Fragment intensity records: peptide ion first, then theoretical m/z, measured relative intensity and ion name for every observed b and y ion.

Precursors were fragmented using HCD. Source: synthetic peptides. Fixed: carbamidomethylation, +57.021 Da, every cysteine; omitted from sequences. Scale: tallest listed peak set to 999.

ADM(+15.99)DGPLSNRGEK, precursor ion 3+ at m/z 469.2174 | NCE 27
m/z=147.1128 | rel=53 | assignment=y1
m/z=187.0713 | rel=224 | assignment=b2
m/z=302.1641 | rel=15 | assignment=y5^2
m/z=333.1768 | rel=13 | assignment=y3
m/z=334.1067 | rel=66 | assignment=b3
m/z=345.6801 | rel=83 | assignment=y6^2
m/z=402.2221 | rel=13 | assignment=y7^2
m/z=449.1337 | rel=39 | assignment=b4
m/z=450.7485 | rel=215 | assignment=y8^2
m/z=479.2592 | rel=750 | assignment=y9^2
m/z=489.2780 | rel=6 | assignment=y4
m/z=506.1552 | rel=26 | assignment=b5
m/z=536.7727 | rel=751 | assignment=y10^2
m/z=603.2079 | rel=13 | assignment=b6
m/z=603.3209 | rel=30 | assignment=y5
m/z=610.2904 | rel=999 | assignment=y11^2
m/z=630.2697 | rel=8 | assignment=b12^2
m/z=667.8039 | rel=525 | assignment=y12^2
m/z=690.3529 | rel=127 | assignment=y6
m/z=716.2920 | rel=7 | assignment=b7
m/z=803.4370 | rel=27 | assignment=y7
m/z=900.4897 | rel=39 | assignment=y8
m/z=957.5112 | rel=26 | assignment=y9
m/z=1072.5382 | rel=10 | assignment=y10
m/z=1073.4680 | rel=13 | assignment=b10

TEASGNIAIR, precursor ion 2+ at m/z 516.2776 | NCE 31
m/z=175.1190 | rel=72 | assignment=y1
m/z=231.0975 | rel=518 | assignment=b2
m/z=288.2030 | rel=29 | assignment=y2
m/z=302.1347 | rel=74 | assignment=b3
m/z=359.2401 | rel=98 | assignment=y3
m/z=365.7140 | rel=7 | assignment=y7^2
m/z=389.1667 | rel=9 | assignment=b4
m/z=401.2325 | rel=6 | assignment=y8^2
m/z=472.3242 | rel=49 | assignment=y4
m/z=560.2311 | rel=6 | assignment=b6
m/z=586.3671 | rel=40 | assignment=y5
m/z=643.3886 | rel=173 | assignment=y6
m/z=730.4206 | rel=421 | assignment=y7
m/z=801.4577 | rel=999 | assignment=y8
m/z=930.5003 | rel=39 | assignment=y9

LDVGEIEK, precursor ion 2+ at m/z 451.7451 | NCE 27
m/z=147.1128 | rel=214 | assignment=y1
m/z=229.1183 | rel=524 | assignment=b2
m/z=276.1554 | rel=85 | assignment=y2
m/z=328.1867 | rel=26 | assignment=b3
m/z=337.6896 | rel=74 | assignment=y6^2
m/z=385.2082 | rel=20 | assignment=b4
m/z=389.2395 | rel=77 | assignment=y3
m/z=514.2507 | rel=25 | assignment=b5
m/z=518.2820 | rel=48 | assignment=y4
m/z=575.3035 | rel=632 | assignment=y5
m/z=674.3719 | rel=999 | assignment=y6
m/z=789.3989 | rel=806 | assignment=y7

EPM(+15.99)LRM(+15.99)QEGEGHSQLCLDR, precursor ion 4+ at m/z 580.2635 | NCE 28
m/z=175.1190 | rel=154 | assignment=y1
m/z=227.1026 | rel=13 | assignment=b2
m/z=290.1459 | rel=48 | assignment=y2
m/z=338.6760 | rel=14 | assignment=y5^2
m/z=403.2299 | rel=94 | assignment=y3
m/z=446.2213 | rel=22 | assignment=y7^2
m/z=514.7507 | rel=90 | assignment=y8^2
m/z=543.2615 | rel=258 | assignment=y9^2
m/z=563.2606 | rel=246 | assignment=y4
m/z=607.7828 | rel=83 | assignment=y10^2
m/z=611.2773 | rel=644 | assignment=y15^3
m/z=636.2935 | rel=999 | assignment=y11^2
m/z=648.9720 | rel=538 | assignment=y16^3
m/z=676.3447 | rel=146 | assignment=y5
m/z=697.9838 | rel=186 | assignment=y17^3
m/z=700.8148 | rel=313 | assignment=y12^2
m/z=730.3347 | rel=21 | assignment=y18^3
m/z=764.8441 | rel=38 | assignment=y13^2
m/z=804.4033 | rel=94 | assignment=y6
m/z=838.3618 | rel=81 | assignment=y14^2
m/z=891.4353 | rel=191 | assignment=y7

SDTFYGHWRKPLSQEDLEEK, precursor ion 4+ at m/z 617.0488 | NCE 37
m/z=147.1128 | rel=843 | assignment=y1
m/z=203.0663 | rel=999 | assignment=b2
m/z=276.1554 | rel=690 | assignment=y2
m/z=304.1139 | rel=249 | assignment=b3
m/z=405.1980 | rel=273 | assignment=y3
m/z=518.2820 | rel=474 | assignment=y4
m/z=553.2897 | rel=64 | assignment=y13^3
m/z=594.2932 | rel=206 | assignment=y10^2
m/z=598.9760 | rel=108 | assignment=y14^3
m/z=617.9831 | rel=235 | assignment=y15^3
m/z=633.3090 | rel=377 | assignment=y5
m/z=672.3376 | rel=435 | assignment=y16^3
m/z=721.3604 | rel=237 | assignment=y17^3
m/z=736.3912 | rel=127 | assignment=y12^2
m/z=755.0429 | rel=146 | assignment=y18^3
m/z=762.3516 | rel=275 | assignment=y6
m/z=788.3888 | rel=50 | assignment=b13^2
m/z=793.3853 | rel=51 | assignment=y19^3
m/z=829.4308 | rel=457 | assignment=y13^2
m/z=890.4102 | rel=127 | assignment=y7
m/z=897.9603 | rel=106 | assignment=y14^2
m/z=926.4710 | rel=345 | assignment=y15^2
m/z=977.4422 | rel=258 | assignment=y8
m/z=1008.0027 | rel=278 | assignment=y16^2
m/z=1090.5262 | rel=52 | assignment=y9
m/z=1187.5790 | rel=146 | assignment=y10

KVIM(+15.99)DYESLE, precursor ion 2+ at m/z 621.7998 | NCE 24
m/z=148.0604 | rel=999 | assignment=y1
m/z=228.1707 | rel=21 | assignment=b2
m/z=261.1445 | rel=404 | assignment=y2
m/z=341.2547 | rel=69 | assignment=b3
m/z=348.1765 | rel=128 | assignment=y3
m/z=383.6938 | rel=23 | assignment=b6^2
m/z=448.2151 | rel=62 | assignment=b7^2
m/z=477.2191 | rel=29 | assignment=y4
m/z=488.2901 | rel=58 | assignment=b4
m/z=491.7311 | rel=195 | assignment=b8^2
m/z=548.2732 | rel=43 | assignment=b9^2
m/z=603.3171 | rel=54 | assignment=b5
m/z=640.2825 | rel=8 | assignment=y5
m/z=755.3094 | rel=26 | assignment=y6
m/z=766.3804 | rel=101 | assignment=b6
m/z=895.4230 | rel=330 | assignment=b7
m/z=902.3448 | rel=30 | assignment=y7
m/z=982.4550 | rel=737 | assignment=b8
m/z=1015.4288 | rel=12 | assignment=y8
m/z=1095.5391 | rel=493 | assignment=b9

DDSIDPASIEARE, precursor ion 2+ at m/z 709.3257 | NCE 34
m/z=148.0604 | rel=10 | assignment=y1
m/z=231.0612 | rel=346 | assignment=b2
m/z=304.1616 | rel=29 | assignment=y2
m/z=318.0932 | rel=416 | assignment=b3
m/z=375.1987 | rel=152 | assignment=y3
m/z=431.1772 | rel=28 | assignment=b4
m/z=436.7273 | rel=134 | assignment=y8^2
m/z=494.2407 | rel=14 | assignment=y9^2
m/z=504.2412 | rel=114 | assignment=y4
m/z=546.2042 | rel=31 | assignment=b5
m/z=617.3253 | rel=71 | assignment=y5
m/z=643.2570 | rel=3 | assignment=b6
m/z=704.3574 | rel=156 | assignment=y6
m/z=714.2941 | rel=7 | assignment=b7
m/z=775.3945 | rel=91 | assignment=y7
m/z=801.3261 | rel=5 | assignment=b8
m/z=872.4472 | rel=999 | assignment=y8
m/z=914.4102 | rel=2 | assignment=b9
m/z=987.4742 | rel=283 | assignment=y9
m/z=1100.5582 | rel=27 | assignment=y10
m/z=1187.5902 | rel=12 | assignment=y11

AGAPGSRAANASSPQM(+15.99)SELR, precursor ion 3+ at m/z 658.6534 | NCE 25
m/z=129.0659 | rel=67 | assignment=b2
m/z=175.1190 | rel=25 | assignment=y1
m/z=200.1030 | rel=100 | assignment=b3
m/z=288.2030 | rel=54 | assignment=y2
m/z=297.1557 | rel=11 | assignment=b4
m/z=326.1602 | rel=4 | assignment=y5^2
m/z=334.6774 | rel=2 | assignment=b8^2
m/z=354.1772 | rel=6 | assignment=b5
m/z=370.1959 | rel=10 | assignment=b9^2
m/z=390.1895 | rel=15 | assignment=y6^2
m/z=417.2456 | rel=12 | assignment=y3
m/z=427.2174 | rel=97 | assignment=b10^2
m/z=438.7158 | rel=999 | assignment=y7^2
m/z=441.2092 | rel=116 | assignment=b6
m/z=462.7359 | rel=152 | assignment=b11^2
m/z=482.2318 | rel=247 | assignment=y8^2
m/z=504.2776 | rel=65 | assignment=y4
m/z=506.2520 | rel=62 | assignment=b12^2
m/z=525.7479 | rel=27 | assignment=y9^2
m/z=549.7679 | rel=34 | assignment=b13^2
m/z=561.2664 | rel=12 | assignment=y10^2
m/z=597.3104 | rel=9 | assignment=b7
m/z=598.2944 | rel=4 | assignment=b14^2
m/z=618.2879 | rel=7 | assignment=y11^2
m/z=651.3130 | rel=83 | assignment=y5
m/z=653.8065 | rel=4 | assignment=y12^2
m/z=662.3237 | rel=12 | assignment=b15^2
m/z=668.3475 | rel=9 | assignment=b8
m/z=735.8413 | rel=15 | assignment=b16^2
m/z=739.3846 | rel=41 | assignment=b9
m/z=767.3755 | rel=7 | assignment=y14^2
m/z=779.3574 | rel=64 | assignment=b17^2
m/z=779.3716 | rel=64 | assignment=y6
m/z=810.8915 | rel=19 | assignment=y15^2
m/z=839.4023 | rel=83 | assignment=y16^2
m/z=843.8787 | rel=7 | assignment=b18^2
m/z=853.4275 | rel=53 | assignment=b10
m/z=876.4244 | rel=632 | assignment=y7
m/z=887.9286 | rel=624 | assignment=y17^2
m/z=900.4207 | rel=27 | assignment=b19^2
m/z=923.4472 | rel=32 | assignment=y18^2
m/z=924.4646 | rel=93 | assignment=b11
m/z=951.9579 | rel=37 | assignment=y19^2
m/z=963.4564 | rel=161 | assignment=y8
m/z=1011.4966 | rel=94 | assignment=b12
m/z=1050.4884 | rel=104 | assignment=y9
m/z=1098.5287 | rel=252 | assignment=b13
m/z=1121.5255 | rel=16 | assignment=y10
m/z=1235.5685 | rel=7 | assignment=y11
m/z=1323.6400 | rel=4 | assignment=b15

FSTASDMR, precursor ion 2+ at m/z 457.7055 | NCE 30
m/z=175.1190 | rel=123 | assignment=y1
m/z=235.1077 | rel=181 | assignment=b2
m/z=290.1314 | rel=5 | assignment=y5^2
m/z=306.1594 | rel=999 | assignment=y2
m/z=336.1554 | rel=9 | assignment=b3
m/z=407.1925 | rel=9 | assignment=b4
m/z=421.1864 | rel=59 | assignment=y3
m/z=508.2184 | rel=346 | assignment=y4
m/z=579.2555 | rel=442 | assignment=y5
m/z=680.3032 | rel=697 | assignment=y6
m/z=767.3352 | rel=578 | assignment=y7

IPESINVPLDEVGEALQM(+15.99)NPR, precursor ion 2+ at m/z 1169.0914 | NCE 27
m/z=175.1190 | rel=10 | assignment=y1
m/z=211.1441 | rel=33 | assignment=b2
m/z=272.1717 | rel=65 | assignment=y2
m/z=340.1867 | rel=46 | assignment=b3
m/z=386.2146 | rel=33 | assignment=y3
m/z=427.2187 | rel=158 | assignment=b4
m/z=533.2501 | rel=42 | assignment=y4
m/z=540.3028 | rel=85 | assignment=b5
m/z=654.3457 | rel=252 | assignment=b6
m/z=661.3086 | rel=64 | assignment=y5
m/z=753.4141 | rel=629 | assignment=b7
m/z=774.3927 | rel=51 | assignment=y6
m/z=792.8879 | rel=95 | assignment=y14^2
m/z=842.4222 | rel=28 | assignment=y15^2
m/z=845.4298 | rel=76 | assignment=y7
m/z=850.4669 | rel=19 | assignment=b8
m/z=899.4436 | rel=7 | assignment=y16^2
m/z=955.9857 | rel=3 | assignment=y17^2
m/z=963.5510 | rel=23 | assignment=b9
m/z=974.4724 | rel=21 | assignment=y8
m/z=999.5016 | rel=12 | assignment=y18^2
m/z=1031.4939 | rel=159 | assignment=y9
m/z=1064.0229 | rel=4 | assignment=y19^2
m/z=1078.5779 | rel=42 | assignment=b10
m/z=1112.5493 | rel=106 | assignment=y20^2
m/z=1130.5623 | rel=63 | assignment=y10
m/z=1207.6205 | rel=23 | assignment=b11
m/z=1259.6049 | rel=92 | assignment=y11
m/z=1306.6890 | rel=36 | assignment=b12
m/z=1363.7103 | rel=6 | assignment=b13
m/z=1374.6318 | rel=54 | assignment=y12
m/z=1487.7158 | rel=25 | assignment=y13
m/z=1492.7529 | rel=10 | assignment=b14
m/z=1563.7900 | rel=11 | assignment=b15
m/z=1584.7687 | rel=999 | assignment=y14
m/z=1676.8741 | rel=9 | assignment=b16
m/z=1683.8370 | rel=67 | assignment=y15
m/z=1797.8800 | rel=91 | assignment=y16
m/z=1804.9327 | rel=4 | assignment=b17
m/z=1910.9640 | rel=10 | assignment=y17
m/z=1997.9961 | rel=8 | assignment=y18

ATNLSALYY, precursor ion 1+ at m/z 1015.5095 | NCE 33
m/z=173.0921 | rel=99 | assignment=b2
m/z=182.0812 | rel=29 | assignment=y1
m/z=287.1350 | rel=999 | assignment=b3
m/z=345.1445 | rel=410 | assignment=y2
m/z=400.2191 | rel=659 | assignment=b4
m/z=487.2511 | rel=377 | assignment=b5
m/z=529.2657 | rel=15 | assignment=y4
m/z=558.2882 | rel=793 | assignment=b6
m/z=671.3723 | rel=588 | assignment=b7
m/z=834.4356 | rel=104 | assignment=b8